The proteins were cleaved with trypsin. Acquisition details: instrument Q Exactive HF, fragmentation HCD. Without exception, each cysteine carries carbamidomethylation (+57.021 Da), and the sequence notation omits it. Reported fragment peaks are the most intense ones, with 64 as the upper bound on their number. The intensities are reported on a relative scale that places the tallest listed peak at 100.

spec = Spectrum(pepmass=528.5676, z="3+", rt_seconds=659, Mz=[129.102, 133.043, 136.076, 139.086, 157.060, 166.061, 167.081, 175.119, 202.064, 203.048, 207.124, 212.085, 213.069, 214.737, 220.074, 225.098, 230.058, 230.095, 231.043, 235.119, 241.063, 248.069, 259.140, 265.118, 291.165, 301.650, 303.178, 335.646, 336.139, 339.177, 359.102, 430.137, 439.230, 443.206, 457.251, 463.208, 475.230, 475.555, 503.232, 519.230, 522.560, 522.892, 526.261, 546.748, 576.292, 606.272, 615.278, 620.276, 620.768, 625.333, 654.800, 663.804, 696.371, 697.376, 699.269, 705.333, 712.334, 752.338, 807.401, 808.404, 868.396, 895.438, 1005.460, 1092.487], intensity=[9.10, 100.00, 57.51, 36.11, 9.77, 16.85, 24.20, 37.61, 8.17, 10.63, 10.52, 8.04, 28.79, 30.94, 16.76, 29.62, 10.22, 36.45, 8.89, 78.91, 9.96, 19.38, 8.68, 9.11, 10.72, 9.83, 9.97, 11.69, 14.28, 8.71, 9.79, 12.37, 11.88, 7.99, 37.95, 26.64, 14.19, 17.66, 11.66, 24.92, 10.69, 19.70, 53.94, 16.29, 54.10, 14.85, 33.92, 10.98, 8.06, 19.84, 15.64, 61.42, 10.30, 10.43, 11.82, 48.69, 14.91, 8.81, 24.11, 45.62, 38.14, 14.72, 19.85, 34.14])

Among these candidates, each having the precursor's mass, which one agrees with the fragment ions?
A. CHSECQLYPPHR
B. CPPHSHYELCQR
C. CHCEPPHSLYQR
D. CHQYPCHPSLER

B, peptide CPPHSHYELCQR. b and y ions that find a matching peak: 2 for A, 13 for B, 3 for C and 2 for D.

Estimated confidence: 99%
Peak identities: 175.119 y1; 303.178 y2; 463.208 y3; 576.292 y4; 705.333 y5; 868.396 y6; 1005.460 y7; 503.232 y7^2; 1092.487 y8; 546.748 y8^2; 615.278 y9^2; 663.804 y10^2; 712.334 y11^2; 606.272 y9-H2O^2; 654.800 y10-H2O^2; 133.043 a1; 230.095 a2; 522.560 precursor-H2O^3; 522.892 precursor-NH3^3; 207.124 internal-PH-CO; 225.098 internal-HS; 235.119 internal-PH; 136.076 immonium Y